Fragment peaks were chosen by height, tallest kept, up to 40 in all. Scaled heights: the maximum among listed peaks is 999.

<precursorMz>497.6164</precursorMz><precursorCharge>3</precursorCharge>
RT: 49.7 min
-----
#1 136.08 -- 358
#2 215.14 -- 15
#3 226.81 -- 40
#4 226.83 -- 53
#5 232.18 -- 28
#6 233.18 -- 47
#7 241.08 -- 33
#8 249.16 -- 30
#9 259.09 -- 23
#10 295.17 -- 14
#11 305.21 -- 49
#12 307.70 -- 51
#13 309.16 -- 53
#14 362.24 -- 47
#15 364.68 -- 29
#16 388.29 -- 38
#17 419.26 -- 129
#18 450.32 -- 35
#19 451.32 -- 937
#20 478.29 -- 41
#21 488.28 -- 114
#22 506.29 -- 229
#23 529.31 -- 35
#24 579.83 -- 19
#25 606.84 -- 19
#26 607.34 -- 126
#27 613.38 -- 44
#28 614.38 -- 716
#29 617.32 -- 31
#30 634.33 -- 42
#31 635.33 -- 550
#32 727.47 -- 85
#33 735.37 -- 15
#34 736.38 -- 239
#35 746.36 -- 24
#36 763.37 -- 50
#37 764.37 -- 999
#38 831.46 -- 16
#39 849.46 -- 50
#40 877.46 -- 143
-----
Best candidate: [+304.2071]-GGSEELYK[+304.2071] 0.99
Calculated monoisotopic mass: 1489.8274 Da
Backbone bonds with an ion: 7 of 7
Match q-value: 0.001
Fragment annotation:
* 136.08 = imm. Y
* 241.08 = EE-H2O internal
* 259.09 = EE internal
* 305.21 = whole tag
* 307.70 = y2++
* 362.24 = b1+
* 419.26 = b2+
* 451.32 = y1+
* 478.29 = a3+
* 488.28 = b3-H2O+
* 506.29 = b3+
* 607.34 = a4+
* 614.38 = y2+
* 617.32 = b4-H2O+
* 635.33 = b4+
* 727.47 = y3+
* 736.38 = a5+
* 746.36 = b5-H2O+
* 764.37 = b5+
* 849.46 = a6+
* 877.46 = b6+

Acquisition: Protein digestion was performed with trypsin. Source instrument: Orbitrap Fusion Lumos.